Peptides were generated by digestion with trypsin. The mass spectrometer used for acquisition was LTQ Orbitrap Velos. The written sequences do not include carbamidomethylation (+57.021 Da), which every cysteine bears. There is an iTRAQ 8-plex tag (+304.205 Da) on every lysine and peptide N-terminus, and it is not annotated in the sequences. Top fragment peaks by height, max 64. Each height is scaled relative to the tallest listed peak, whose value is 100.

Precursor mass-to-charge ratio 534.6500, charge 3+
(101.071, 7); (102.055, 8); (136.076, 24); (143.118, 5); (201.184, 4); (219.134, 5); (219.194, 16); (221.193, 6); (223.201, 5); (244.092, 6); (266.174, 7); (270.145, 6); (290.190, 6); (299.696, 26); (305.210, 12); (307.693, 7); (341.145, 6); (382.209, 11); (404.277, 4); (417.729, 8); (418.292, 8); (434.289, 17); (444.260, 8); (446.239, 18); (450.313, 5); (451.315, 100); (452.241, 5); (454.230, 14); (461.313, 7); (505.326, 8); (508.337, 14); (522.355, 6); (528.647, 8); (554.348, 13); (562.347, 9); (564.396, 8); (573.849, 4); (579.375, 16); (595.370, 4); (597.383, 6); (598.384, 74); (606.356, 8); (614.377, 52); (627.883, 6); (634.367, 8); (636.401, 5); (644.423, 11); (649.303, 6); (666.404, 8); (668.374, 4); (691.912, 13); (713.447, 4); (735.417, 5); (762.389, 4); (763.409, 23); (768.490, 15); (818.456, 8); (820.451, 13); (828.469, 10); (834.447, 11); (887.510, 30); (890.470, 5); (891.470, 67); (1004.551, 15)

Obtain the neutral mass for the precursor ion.
1600.928 Da, which is the difference m/z − 1.00728 multiplied by 3.

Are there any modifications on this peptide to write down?
Affirmative: deamidation on Q4.

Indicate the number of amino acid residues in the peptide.
The peptide is 9 residues long.

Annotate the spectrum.
102.055	imm. E
299.696	y2^2+
305.210	whole tag
434.289	y1-NH3
451.315	y1
505.326	b2
528.647	prec-H2O^3+
598.384	y2
634.367	b3
735.417	a4
763.409	b4
768.490	y4
834.447	b5
891.470	b6
1004.551	b7

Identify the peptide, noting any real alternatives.
SLEQ[Deamidated]AGIFK, probability 0.99

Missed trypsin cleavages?
None were missed.

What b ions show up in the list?
b2, b3, b4, b5, b6 and b7.

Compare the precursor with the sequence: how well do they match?
The calculated m/z equals 534.6501; accordingly, the error equals -0.3 ppm.

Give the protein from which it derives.
Large ribosomal subunit protein uL15/eL18 domain-containing protein (PTTT1_LOCUS8584, A0A8J9TFK5), residues 102 to 110.